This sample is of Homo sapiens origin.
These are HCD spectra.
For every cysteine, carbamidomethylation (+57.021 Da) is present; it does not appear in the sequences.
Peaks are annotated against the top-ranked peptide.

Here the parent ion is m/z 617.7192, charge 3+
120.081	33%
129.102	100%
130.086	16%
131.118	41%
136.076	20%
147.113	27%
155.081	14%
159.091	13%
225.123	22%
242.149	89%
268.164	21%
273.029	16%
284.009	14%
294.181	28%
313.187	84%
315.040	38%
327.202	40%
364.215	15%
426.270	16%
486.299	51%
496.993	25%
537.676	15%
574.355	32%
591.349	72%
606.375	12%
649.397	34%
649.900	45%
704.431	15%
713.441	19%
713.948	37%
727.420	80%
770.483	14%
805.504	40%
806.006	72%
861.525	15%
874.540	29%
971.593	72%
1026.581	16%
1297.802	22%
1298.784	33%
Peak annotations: imm(F) at 120.081, y1-18 at 129.102, y1-17 at 130.086, y1 at 147.113, internal PG at 155.081, b2-17 at 225.123, b2 at 242.149, internal PGL at 268.164, y2 at 294.181, b3 at 313.187, internal KPT at 327.202, b4 at 426.270, y9^2 at 486.299, y5 at 591.349, y12^2 at 649.397, y12^2 iso1 at 649.900, y6 at 704.431, y13^2 at 713.441, b14-18^2 at 713.948, b15-18^2 at 770.483, y15^2 at 805.504, y15^2 iso1 at 806.006, y8 at 874.540, y9 at 971.593
Putative IDs:
1. LQALKPTKPGLLPSLFK	0.99
Mass error: -1.9 ppm | Share of listed intensity explained: 71% | From protein: Protein Z-dependent protease inhibitor (SERPINA10, Q9UK55) | Taxon: Homo sapiens | Order not fixed by the main ion series: L1-Q2, P6-K8, G10-L11, P13-L15